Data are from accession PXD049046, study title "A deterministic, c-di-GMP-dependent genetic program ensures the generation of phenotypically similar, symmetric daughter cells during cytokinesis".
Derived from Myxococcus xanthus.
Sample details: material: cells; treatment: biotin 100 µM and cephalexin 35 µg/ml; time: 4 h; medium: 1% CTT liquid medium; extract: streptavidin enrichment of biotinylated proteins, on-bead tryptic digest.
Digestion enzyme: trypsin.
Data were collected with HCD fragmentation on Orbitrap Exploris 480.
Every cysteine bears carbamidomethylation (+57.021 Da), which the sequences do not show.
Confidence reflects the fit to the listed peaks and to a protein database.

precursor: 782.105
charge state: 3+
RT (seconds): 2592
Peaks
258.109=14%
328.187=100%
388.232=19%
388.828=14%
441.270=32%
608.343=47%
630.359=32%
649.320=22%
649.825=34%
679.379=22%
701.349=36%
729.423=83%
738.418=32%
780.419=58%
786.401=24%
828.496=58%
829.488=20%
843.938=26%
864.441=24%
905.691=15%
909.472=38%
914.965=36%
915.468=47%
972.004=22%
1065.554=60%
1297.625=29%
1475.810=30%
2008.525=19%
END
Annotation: 608.343 y(6); 679.379 y(7); 780.419 y(8); 909.472 y(9); 1065.554 y(11); 1475.810 y(15); 738.418 y(15)^2; 328.187 b(3); 441.270 b(4)
Sequence: DVLLLDVTPLSLGVETAGGVFTK
Est. probability: 90%
Elemental formula: C107H178N24O34
Theoretical neutral mass: 2343.2937 Da
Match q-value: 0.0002
Protein match: Chaperone protein DnaK (dnaK, P95334)